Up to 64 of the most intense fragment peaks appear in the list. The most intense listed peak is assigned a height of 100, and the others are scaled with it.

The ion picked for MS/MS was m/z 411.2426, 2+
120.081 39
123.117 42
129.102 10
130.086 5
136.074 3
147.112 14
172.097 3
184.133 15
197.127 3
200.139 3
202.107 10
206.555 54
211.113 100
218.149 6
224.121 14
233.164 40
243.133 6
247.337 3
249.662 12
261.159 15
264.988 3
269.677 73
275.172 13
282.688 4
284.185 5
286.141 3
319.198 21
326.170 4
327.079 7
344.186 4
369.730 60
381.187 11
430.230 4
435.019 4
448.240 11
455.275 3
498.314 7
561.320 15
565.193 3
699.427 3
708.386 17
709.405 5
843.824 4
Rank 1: IFIETAK
Match confidence: firm
Other possibilities: none
Modified residues: none
Calculated monoisotopic mass: 820.4695 Da
Mass error: +1.4 ppm
Bonds covered: 6 of 6
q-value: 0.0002
Protein match: S-methyl-5'-thioadenosine phosphorylase (mtnP, Q8U4Q8)
Organism: Pyrococcus furiosus
Neutral mass: 820.471 Da
Order not fixed by the main ion series: none
Assignments: 120.08 = immonium F | 129.10 = y1-H2O | 130.09 = y1-NH3 | 147.11 = y1 | 200.14 = y2-H2O | 218.15 = y2 | 233.16 = a2 | 261.16 = b2 | 319.20 = y3 | 430.23 = y4-H2O | 448.24 = y4 | 561.32 = y5 | 708.39 = y6

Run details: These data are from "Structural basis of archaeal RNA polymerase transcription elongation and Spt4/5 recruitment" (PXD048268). This sample is of Pyrococcus furiosus origin. Structure-function study of archaeal RNA polymerase and Spt4/5 in Pyrococcus furiosus. Affinity purification-mass spectrometry compared His-tagged RNA polymerase (rpoD-tagged strain) pulldowns with a His-tag-only control strain to identify interacting proteins, four replicates each. Recorded for this sample: strain: HisOnly; material: His-tag affinity eluate from cell lysate; genotype: plasmid expressing 6xHis-tag only; treatment: pulldown bait: His-tag only (control); time: 12 hours growth; medium: half-strength SME with yeast extract, peptone, pyruvate; setting: 95 °C, anaerobic. Digestion was done with trypsin. Acquired on Q Exactive HF.